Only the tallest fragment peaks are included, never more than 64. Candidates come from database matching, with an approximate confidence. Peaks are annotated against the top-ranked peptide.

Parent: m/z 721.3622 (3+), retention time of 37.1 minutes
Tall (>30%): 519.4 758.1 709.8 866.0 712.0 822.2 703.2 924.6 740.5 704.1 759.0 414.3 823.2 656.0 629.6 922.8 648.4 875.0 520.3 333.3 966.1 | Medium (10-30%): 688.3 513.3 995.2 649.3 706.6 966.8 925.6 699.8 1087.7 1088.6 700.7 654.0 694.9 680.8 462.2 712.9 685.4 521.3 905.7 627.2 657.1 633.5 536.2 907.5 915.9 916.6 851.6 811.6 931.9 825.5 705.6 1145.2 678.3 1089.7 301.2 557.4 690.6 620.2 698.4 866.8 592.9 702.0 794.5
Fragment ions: {"y3 +TGR": 333.3, "y4 +E": 462.2, "y5 +G": 519.4, "y6 +E": 648.4, "y14 2+": 712.0, "y16 2+ +NI": 825.5, "y17 2+ +V": 875.0, "y18 2+ +I": 931.9, "b3 +NGE": 301.2, "b4 +I": 414.3, "b5 +V": 513.3, "b7 +NI": 740.5, "b8 +A": 811.6, "b9 +L": 924.6, "b10 +Y": 1087.7, "b12 2+ +GI": 629.6, "b15 2+ +DAA": 758.1, "b19 2+": 966.1, "b8-NH3": 794.5, "y5 isotope": 520.3, "b9 isotope": 925.6}
Shortlist:
#1 NGEIVNIALYGIDAAEGETGR | 0.99
PTMs: none
Chemical formula: C92H148N26O34
Calculated mass: 2161.0651 Da
Error: -0.2 ppm
Matched intensity: 41%
Cleavages seen: 13 of 20
Precursor neutral mass: 2161.065 Da

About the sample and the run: Material from Eubacterium limosum was analysed. Sample details: strain: ATCC 8486; genome: CP019962.1; material: cells; treatment: gamma-butyrobetaine as growth substrate; dose: 50 mM; medium: defined anaerobic low salt medium. Digest: trypsin. The data come from Orbitrap Fusion. Fragment masses are of low resolution, good to about 0.5 m/z.